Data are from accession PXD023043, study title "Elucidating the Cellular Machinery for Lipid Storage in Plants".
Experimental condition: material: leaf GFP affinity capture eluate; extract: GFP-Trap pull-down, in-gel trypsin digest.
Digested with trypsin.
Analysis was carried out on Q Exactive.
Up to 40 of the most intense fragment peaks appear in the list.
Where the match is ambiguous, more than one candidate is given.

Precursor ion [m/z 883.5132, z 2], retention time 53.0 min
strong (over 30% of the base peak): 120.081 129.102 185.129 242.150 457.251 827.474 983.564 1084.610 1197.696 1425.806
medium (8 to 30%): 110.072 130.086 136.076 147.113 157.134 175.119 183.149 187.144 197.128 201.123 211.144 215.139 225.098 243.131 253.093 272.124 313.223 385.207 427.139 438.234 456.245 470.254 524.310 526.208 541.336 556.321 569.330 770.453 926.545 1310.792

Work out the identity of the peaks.
175.119 y1; 457.251 y4; 556.321 y5; 770.453 y7; 827.474 y8; 926.545 y9; 983.564 y10; 1084.610 y11; 1197.696 y12; 1425.806 y14; 185.129 b2; 242.150 b3; 456.245 b5; 569.330 b6; 438.234 b5-18; 157.134 a2; 541.336 a6; 187.144 internal LT-28; 197.128 internal LT-18; 215.139 internal LT; 272.124 internal GVD; 385.207 internal LGVD

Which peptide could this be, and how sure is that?
- ALGVDILTGVGTIVGPQR, almost certain